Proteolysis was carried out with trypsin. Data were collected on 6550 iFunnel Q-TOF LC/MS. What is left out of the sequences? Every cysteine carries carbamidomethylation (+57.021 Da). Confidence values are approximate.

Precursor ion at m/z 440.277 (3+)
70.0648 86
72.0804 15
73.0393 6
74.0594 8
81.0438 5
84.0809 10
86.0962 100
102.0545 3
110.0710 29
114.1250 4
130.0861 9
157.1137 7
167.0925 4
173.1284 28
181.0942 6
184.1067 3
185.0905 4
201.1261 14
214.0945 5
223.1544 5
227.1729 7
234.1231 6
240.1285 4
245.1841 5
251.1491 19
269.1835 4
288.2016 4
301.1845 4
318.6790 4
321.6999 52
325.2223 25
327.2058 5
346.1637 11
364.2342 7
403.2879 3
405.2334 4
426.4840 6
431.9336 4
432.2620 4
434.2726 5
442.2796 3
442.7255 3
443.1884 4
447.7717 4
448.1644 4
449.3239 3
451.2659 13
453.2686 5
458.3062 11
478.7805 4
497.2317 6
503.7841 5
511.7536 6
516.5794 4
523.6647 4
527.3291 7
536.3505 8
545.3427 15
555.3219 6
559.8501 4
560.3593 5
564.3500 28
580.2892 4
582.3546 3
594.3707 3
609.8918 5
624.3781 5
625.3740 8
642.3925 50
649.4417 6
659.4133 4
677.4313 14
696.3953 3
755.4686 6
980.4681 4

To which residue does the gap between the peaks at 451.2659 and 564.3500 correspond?
The residue mass of leucine or isoleucine (L/I) is 113.0841, which matches the gap of 113.0841.

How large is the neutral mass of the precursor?
Subtract 1.00728 from the m/z and multiply the result by 3: 1317.809 Da.

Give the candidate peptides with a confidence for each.
- TVLHLIPSGILR	firm

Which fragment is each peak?
70.06: P immonium, 72.08: V immonium, 74.06: a1, 86.10: L/I immonium, 110.07: H immonium, 173.13: a2, 185.09: int(PS), 201.13: b2, 223.15: int(LH-CO), 227.17: int(LI), 251.15: int(LH), 288.20: y2, 321.70: y6^2, 364.23: int(LHL), 434.27: p-H2O^3, 451.27: b4, 458.31: y4, 527.33: y5-H2O, 545.34: y5, 559.85: y10^2, 564.35: b5, 624.38: y6-H2O, 625.37: y6-NH3, 642.39: y6, 649.44: a6, 659.41: b6-H2O, 677.43: b6, 755.47: y7

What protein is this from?
Adenylosuccinate synthetase (purA, A0ABR6V2R2), residues 51 to 62.

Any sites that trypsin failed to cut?
It has none.